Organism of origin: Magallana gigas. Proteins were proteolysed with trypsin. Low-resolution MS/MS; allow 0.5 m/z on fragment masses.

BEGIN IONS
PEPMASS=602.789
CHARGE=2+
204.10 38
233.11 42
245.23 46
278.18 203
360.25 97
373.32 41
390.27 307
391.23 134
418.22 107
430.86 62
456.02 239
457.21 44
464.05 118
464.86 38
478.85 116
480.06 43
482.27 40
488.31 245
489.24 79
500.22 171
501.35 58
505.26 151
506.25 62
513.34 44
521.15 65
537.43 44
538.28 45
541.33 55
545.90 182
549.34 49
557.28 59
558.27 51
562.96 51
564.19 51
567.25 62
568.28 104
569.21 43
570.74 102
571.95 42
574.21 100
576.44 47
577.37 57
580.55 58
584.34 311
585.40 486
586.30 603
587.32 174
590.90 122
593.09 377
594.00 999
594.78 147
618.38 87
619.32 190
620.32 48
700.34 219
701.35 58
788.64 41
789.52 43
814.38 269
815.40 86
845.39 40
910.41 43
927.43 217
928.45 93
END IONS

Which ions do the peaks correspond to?
b2 = 278.18, y3 = 360.25, b3-H2O = 373.32, b3 = 391.23, b4-NH3 = 488.31, y4 = 489.24, b4 = 505.26, b4 iso1 = 506.25, y5-H2O = 568.28, y5 = 586.30, y5 iso1 = 587.32, precursor-H2O++ = 594.00, b5 = 619.32, b5 iso1 = 620.32, y6 = 700.34, y6 iso1 = 701.35, y7 = 814.38, y7 iso1 = 815.40, b7 = 845.39, y8-NH3 = 910.41, y8 = 927.43, y8 iso1 = 928.45

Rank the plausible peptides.
1) YNLNNPEGQR (confident)